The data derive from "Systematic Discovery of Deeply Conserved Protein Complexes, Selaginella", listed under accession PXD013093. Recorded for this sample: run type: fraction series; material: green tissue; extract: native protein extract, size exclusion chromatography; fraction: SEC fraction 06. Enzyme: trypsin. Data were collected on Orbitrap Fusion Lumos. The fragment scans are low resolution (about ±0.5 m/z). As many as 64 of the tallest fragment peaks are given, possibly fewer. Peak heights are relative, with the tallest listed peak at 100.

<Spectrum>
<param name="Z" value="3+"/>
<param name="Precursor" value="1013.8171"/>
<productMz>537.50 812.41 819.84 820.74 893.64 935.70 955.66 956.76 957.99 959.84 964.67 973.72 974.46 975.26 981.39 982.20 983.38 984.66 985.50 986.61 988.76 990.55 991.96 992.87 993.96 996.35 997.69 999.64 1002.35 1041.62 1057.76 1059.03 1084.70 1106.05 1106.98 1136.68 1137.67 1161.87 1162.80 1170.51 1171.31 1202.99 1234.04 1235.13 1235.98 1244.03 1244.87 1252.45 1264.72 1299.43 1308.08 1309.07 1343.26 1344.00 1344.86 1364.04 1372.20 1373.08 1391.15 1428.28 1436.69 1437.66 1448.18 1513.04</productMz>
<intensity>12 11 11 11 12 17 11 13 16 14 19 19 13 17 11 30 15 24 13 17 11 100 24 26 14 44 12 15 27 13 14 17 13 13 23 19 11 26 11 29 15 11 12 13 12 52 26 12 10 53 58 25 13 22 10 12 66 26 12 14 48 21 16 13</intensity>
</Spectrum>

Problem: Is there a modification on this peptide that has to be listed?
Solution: No modifications to list.

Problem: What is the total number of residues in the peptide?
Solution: Peptide length = 27 residues.

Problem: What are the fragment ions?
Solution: y10 (1136.68); y11 (1264.72); y14²⁺ (819.84); y17²⁺ (991.96); y18²⁺ (1041.62); y19²⁺ (1106.05); y20²⁺ (1170.51); y21²⁺ (1244.03); y22²⁺ (1308.08); y23²⁺ (1343.26); y25³⁺ (957.99); b23²⁺ (1252.45); b8-NH3 (812.41); y26³⁺ or y9-NH3 (990.55); y10 M+1 (1137.67)

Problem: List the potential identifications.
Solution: APEGAQFQEVSQELFNKENGAEVFENK
Match confidence: 0.99
Competing matches: none

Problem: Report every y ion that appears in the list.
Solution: y10, y11, y14, y17, y18, y19, y20, y21, y22, y23 and y25.